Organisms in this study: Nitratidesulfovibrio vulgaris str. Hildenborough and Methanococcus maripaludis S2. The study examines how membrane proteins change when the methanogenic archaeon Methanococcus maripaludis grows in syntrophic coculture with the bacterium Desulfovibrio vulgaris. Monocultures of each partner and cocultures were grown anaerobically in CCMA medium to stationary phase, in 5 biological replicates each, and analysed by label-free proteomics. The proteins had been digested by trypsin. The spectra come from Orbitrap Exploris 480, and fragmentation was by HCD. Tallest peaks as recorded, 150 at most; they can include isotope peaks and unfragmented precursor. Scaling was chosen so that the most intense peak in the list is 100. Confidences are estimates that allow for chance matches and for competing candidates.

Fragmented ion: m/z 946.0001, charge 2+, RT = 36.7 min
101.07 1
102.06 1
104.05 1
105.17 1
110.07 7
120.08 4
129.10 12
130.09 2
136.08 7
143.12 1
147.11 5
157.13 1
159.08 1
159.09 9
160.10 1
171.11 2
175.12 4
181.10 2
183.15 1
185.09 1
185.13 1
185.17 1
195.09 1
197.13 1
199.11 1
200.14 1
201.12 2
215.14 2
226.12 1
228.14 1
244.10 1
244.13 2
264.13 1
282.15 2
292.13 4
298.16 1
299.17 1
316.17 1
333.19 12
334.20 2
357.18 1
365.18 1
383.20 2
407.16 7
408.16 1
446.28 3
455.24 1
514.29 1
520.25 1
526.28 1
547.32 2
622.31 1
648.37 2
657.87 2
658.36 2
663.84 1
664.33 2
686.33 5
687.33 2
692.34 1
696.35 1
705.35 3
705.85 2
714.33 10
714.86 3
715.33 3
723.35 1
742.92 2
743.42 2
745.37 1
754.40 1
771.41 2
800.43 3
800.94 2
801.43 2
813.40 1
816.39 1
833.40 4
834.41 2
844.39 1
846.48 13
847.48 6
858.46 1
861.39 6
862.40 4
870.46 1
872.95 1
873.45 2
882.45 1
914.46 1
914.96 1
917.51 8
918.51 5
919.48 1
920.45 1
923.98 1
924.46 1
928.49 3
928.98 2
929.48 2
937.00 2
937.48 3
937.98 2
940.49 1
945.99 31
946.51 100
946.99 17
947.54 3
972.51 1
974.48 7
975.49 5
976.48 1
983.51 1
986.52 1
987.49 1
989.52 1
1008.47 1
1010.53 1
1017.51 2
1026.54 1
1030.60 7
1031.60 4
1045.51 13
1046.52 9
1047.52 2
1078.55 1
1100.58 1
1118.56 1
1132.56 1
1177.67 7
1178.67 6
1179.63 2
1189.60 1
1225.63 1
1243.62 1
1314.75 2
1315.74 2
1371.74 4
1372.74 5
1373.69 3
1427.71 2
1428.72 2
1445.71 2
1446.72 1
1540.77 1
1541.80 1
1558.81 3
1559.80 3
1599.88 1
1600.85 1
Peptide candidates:
1) YQDLGHFLAPTTTLWK (confidence 0.99)
Formula: C90H131N21O24 | Mass error: +9.5 ppm | Backbone bonds with an ion: 13 of 15 | Observed mass: 1889.986 Da | Order not shown by the fragments: Y1-Q2, P10-T11
Peak assignments:
| m/z | ion |
|---|---|
| 101.07 | Imm-Q |
| 110.07 | Imm-H |
| 120.08 | Imm-F |
| 129.10 | y1-H2O |
| 130.09 | y1-NH3 |
| 136.08 | Imm-Y |
| 143.12 | int. LG-CO |
| 147.11 | y1 |
| 157.13 | int. LA-CO |
| 159.09 | Imm-W |
| 160.10 | Imm-W iso1 |
| 171.11 | int. LG |
| 181.10 | int. PT-H2O |
| 185.13 | int. LA |
| 195.09 | int. GH |
| 197.13 | int. TL-H2O |
| 199.11 | int. PT |
| 215.14 | int. TL |
| 264.13 | a2 |
| 292.13 | b2 |
| 316.17 | y2-NH3 |
| 333.19 | y2 |
| 334.20 | y2 iso1 |
| 357.18 | int. QDL |
| 407.16 | b3 |
| 408.16 | b3 iso1 |
| 446.28 | y3 |
| 455.24 | int. LGHF |
| 514.29 | int. PTTTL |
| 547.32 | y4 |
| 622.31 | b11++ |
| 648.37 | y5 |
| 657.87 | y11++ |
| 663.84 | b12-H2O++ |
| 664.33 | b12-NH3++ |
| 686.33 | a6 |
| 687.33 | a6 iso1 |
| 714.33 | b6 |
| 714.86 | b13-NH3++ |
| 715.33 | b6 iso1 |
| 723.35 | b13++ |
| 742.92 | y13++ |
| 743.42 | y13++ iso1 |
| 800.43 | y14++ |
| 800.94 | y14++ iso1 |
| 833.40 | a7 |
| 834.41 | a7 iso1 |
| 846.48 | y7 |
| 847.48 | y7 iso1 |
| 861.39 | b7 |
| 862.40 | b7 iso1 |
| 872.95 | b15++ |
| 873.45 | b15++ iso1 |
| 917.51 | y8 |
| 918.51 | y8 iso1 |
| 937.00 | prec-H2O++ |
| 937.48 | prec-NH3++ |
| 937.98 | prec-NH3++ iso1 |
| 945.99 | prec++ |
| 974.48 | b8 |
| 1017.51 | a9 |
| 1030.60 | y9 |
| 1031.60 | y9 iso1 |
| 1045.51 | b9 |
| 1046.52 | b9 iso1 |
| 1047.52 | b9 iso2 |
| 1177.67 | y10 |
| 1178.67 | y10 iso1 |
| 1243.62 | b11 |
| 1371.74 | y12 |
| 1372.74 | y12 iso1 |
| 1427.71 | b13-H2O |
| 1428.72 | b13-H2O iso1 |
| 1445.71 | b13 |
| 1446.72 | b13 iso1 |
| 1540.77 | b14-H2O |
| 1558.81 | b14 |
| 1559.80 | b14 iso1 |